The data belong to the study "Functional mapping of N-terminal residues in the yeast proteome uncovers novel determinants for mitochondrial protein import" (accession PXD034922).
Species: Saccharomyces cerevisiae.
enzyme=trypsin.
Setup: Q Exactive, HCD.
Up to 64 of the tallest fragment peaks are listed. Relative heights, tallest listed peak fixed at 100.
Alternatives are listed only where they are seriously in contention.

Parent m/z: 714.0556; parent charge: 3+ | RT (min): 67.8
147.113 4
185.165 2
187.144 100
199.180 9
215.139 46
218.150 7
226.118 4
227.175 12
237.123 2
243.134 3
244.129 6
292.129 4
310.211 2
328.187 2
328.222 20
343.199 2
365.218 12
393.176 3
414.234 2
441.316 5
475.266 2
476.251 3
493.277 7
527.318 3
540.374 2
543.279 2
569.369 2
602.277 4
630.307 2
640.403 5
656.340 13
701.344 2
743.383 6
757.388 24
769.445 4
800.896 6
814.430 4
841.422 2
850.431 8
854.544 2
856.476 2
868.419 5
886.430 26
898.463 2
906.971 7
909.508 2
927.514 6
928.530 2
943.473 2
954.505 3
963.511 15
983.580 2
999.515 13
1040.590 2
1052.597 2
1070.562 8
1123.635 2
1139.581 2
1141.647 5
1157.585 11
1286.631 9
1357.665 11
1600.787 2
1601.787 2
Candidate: TILLVDKAESALETYQFAK (confidence 0.99)
Chemical formula: C98H158N22O31; Calculated monoisotopic mass: 2139.1463 Da; Explained intensity: 86%; Backbone bonds with an ion: 16 of 18; Protein match: N-alpha-acetyltransferase 35, NatC auxiliary subunit (MAK10, Q02197); Protein positions: 307-325; Species: Saccharomyces cerevisiae; Neutral mass: 2139.145 Da
Marked peaks: 147.113 y1, 187.144 a2, 199.180 internal IL-CO, 215.139 b2, 218.150 y2, 227.175 internal IL, 243.134 internal LE, 244.129 internal DK, 292.129 internal YQ, 310.211 b3-H2O, 328.187 internal LVD, 328.222 b3, 343.199 internal VDK, 365.218 y3, 393.176 internal TYQ, 414.234 internal VDKA, 475.266 y4-H2O, 476.251 y4-NH3, 493.277 y4, 540.374 b5, 656.340 y5, 743.383 y13 2+, 757.388 y6, 800.896 y14 2+, 841.422 y15-H2O 2+, 850.431 y15 2+, 868.419 y7-H2O, 886.430 y7, 898.463 y16-NH3 2+, 906.971 y16 2+, 954.505 y17-H2O 2+, 963.511 y17 2+, 983.580 b9, 999.515 y8, 1052.597 b10-H2O, 1123.635 b11-H2O, 1139.581 y10-H2O, 1141.647 b11, 1157.585 y10, 1286.631 y11, 1357.665 y12, 1600.787 y14, 1601.787 y14 isotope